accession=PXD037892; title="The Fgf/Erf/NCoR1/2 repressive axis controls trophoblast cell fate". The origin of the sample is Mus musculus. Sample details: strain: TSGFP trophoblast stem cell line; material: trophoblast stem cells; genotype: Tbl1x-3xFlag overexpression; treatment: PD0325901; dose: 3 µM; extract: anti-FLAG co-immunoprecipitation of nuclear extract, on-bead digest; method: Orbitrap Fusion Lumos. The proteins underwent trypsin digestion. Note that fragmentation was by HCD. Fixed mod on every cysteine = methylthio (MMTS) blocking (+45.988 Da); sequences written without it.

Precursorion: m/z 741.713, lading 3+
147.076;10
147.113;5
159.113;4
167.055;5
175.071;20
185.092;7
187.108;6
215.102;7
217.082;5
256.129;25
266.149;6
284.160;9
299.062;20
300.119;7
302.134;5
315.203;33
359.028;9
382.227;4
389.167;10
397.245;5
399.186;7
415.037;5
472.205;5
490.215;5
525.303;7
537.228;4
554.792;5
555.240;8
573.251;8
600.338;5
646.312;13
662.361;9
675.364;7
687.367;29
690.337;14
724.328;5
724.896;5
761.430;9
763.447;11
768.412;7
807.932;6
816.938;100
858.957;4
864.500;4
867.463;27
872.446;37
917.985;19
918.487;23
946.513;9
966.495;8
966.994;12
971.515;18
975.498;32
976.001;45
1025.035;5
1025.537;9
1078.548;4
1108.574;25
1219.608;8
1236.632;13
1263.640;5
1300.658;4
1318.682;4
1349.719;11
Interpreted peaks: 147.113 -> y1 +K, 315.203 -> y3 +PA, 687.367 -> y7, 872.446 -> y9 +GQ, 971.515 -> y10 +V, 1108.574 -> y11 +H, 554.792 -> y11^2, 1236.632 -> y12 +Q, 1349.719 -> y13 +I, 675.364 -> y13^2, 724.896 -> y14^2 +V, 768.412 -> y15^2 +S, 816.938 -> y16^2 +P, 867.463 -> y17^2 +T, 917.985 -> y18^2 +T, 975.498 -> y19^2 +D, 1025.035 -> y20^2 +V, 175.071 -> b2 +SS, 389.167 -> b4 +VD, 490.215 -> b5 +T, 1219.608 -> y12-17, 807.932 -> y16-18^2, 858.957 -> y17-17^2, 966.495 -> y19-18^2, 966.994 -> y19-17^2, 256.129 -> b3-18, 472.205 -> b5-18, 573.251 -> b6-18, 147.076 -> a2, 159.113 -> internal SV-28, 185.092 -> internal PS, 187.108 -> internal SV, 215.102 -> internal VD, 217.082 -> internal DT, 266.149 -> internal PSV-18, 284.160 -> internal PSV, 302.134 -> internal SVD, 397.245 -> internal PSVI, 525.303 -> internal PSVIQ, 662.361 -> internal PSVIQH, 918.487 -> y18^2 13C, 976.001 -> y19^2 13C, 1025.537 -> y20^2 13C
Candidate: SSVDTTPSVIQHVGQPSSTPAK
Estimated probability: 0.99
Modified residues: none; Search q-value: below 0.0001; Source protein: BCL-6 corepressor (Bcor, Q8CGN4); Location: 588-609; Protein's organism: Mus musculus; Measured neutral mass: 2222.117 Da; Order not shown by the fragments: G14-Q15, P16-T19, P20-A21